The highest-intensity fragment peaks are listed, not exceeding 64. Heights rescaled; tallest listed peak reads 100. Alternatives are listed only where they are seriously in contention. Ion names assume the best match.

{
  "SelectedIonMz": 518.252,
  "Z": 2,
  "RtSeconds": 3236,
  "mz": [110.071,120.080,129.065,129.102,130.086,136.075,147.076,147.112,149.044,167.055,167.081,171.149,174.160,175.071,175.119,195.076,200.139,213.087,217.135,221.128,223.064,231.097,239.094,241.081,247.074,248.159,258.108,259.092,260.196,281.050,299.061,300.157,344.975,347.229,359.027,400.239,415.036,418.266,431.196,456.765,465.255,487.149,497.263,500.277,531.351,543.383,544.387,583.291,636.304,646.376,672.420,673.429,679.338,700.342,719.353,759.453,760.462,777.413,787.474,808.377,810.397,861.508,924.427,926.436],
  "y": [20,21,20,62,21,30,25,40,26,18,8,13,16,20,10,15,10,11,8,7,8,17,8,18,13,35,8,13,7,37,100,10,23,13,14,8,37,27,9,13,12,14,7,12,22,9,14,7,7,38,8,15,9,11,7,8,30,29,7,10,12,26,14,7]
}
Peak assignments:
y1-H2O: 129.102
y1-NH3: 130.086
y1: 147.112
a2: 231.097
b2-H2O: 241.081
y2: 248.159
b2: 259.092
internal-DLA: 300.157
y3: 347.229
y4: 418.266
internal-MDLA: 431.196
b4-H2O: 487.149
y5: 531.351
y6: 646.376
y7: 777.413
First choice: EEMDLAVTK - 99%
Modified residues: none; Molecular formula: C43H74N10O17S; Monoisotopic mass: 1034.4954 Da; Bond coverage: 7 of 8; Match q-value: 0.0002; Taxon: Cricetulus griseus; Order not shown by the fragments: none

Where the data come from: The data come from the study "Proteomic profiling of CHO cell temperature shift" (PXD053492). The sample was obtained from Cricetulus griseus. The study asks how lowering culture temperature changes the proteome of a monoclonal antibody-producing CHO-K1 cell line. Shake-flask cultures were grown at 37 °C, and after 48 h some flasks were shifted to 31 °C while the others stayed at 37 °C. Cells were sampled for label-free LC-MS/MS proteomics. Sample details: strain: CHO-K1 (monoclonal antibody producing); material: cells; medium: SFM-II; treatment: temperature shift to 31 °C. The digesting enzyme was trypsin. Spectra from Orbitrap Eclipse, fragmentation method HCD.